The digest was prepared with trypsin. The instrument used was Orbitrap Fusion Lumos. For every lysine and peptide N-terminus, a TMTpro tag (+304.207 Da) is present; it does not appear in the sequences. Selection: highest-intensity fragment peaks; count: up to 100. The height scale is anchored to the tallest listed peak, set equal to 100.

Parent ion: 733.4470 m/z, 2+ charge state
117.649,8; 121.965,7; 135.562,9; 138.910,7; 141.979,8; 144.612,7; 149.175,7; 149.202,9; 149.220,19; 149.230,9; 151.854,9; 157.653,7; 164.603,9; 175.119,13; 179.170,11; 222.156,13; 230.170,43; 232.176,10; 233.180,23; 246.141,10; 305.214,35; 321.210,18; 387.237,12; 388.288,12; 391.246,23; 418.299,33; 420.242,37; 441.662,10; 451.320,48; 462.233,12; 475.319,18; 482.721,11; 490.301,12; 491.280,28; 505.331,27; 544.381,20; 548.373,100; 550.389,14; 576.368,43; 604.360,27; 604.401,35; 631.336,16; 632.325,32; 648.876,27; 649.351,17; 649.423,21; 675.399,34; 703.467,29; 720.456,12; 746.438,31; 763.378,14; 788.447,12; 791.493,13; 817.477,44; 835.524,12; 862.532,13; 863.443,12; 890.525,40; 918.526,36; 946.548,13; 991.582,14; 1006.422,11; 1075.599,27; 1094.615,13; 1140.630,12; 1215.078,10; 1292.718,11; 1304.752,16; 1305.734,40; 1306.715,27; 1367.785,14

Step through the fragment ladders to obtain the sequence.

The precursor m/z of 733.4470 at charge 2+ translates to a neutral mass of 1464.879 Da.

y series | from C-terminus | start H2O + H+ (19.018):
y1 451.320: +432.302 = K(+304.21)
y2 548.373: +97.053 = P
y3 649.423: +101.050 = T
y4 720.456: +71.033 = A
y5 791.493: +71.037 = A
y6 862.532: +71.039 = A
End of the y ladder to MH+: 603.35 = maybe L/I + W, after taking off the terminal +304.21; order not shown

b ions: N-terminus first, starting mass one proton (1.007):
b1 420.242: +419.235 = a gap consistent with D, after taking off the terminal +304.21
b2 491.280: +71.038 = A
b3 604.360: +113.080 = L/I
b4 675.399: +71.039 = A
b5 746.438: +71.039 = A
b6 817.477: +71.039 = A
b7 918.526: +101.049 = T
Step from the final b ion to the whole peptide (MH+ - H2O): 529.35 = maybe K(+304.21) + P; order not shown

Together the steps give [419.235]ALAAATPK, with each open stretch written as its mass. Read L as L or I.

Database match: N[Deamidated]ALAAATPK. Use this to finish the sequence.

419.235 Da is [TMTpro]-N[Deamidated], whose residues add up to 419.234.
The whole peptide comes to 1464.880 Da, against 1464.879 measured.

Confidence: high
Peaks accounted for: y2 548.373 | y1 451.320 | b6 817.477 | a3 576.368 | a7 890.525 | b1 420.242 | b7 918.526 | cleaved tag 305.214 | b4 675.399 | b5 746.438 | b2 491.280 | b3 604.360 | y3 649.423 | y5 791.493 | y6 862.532 | y4 720.456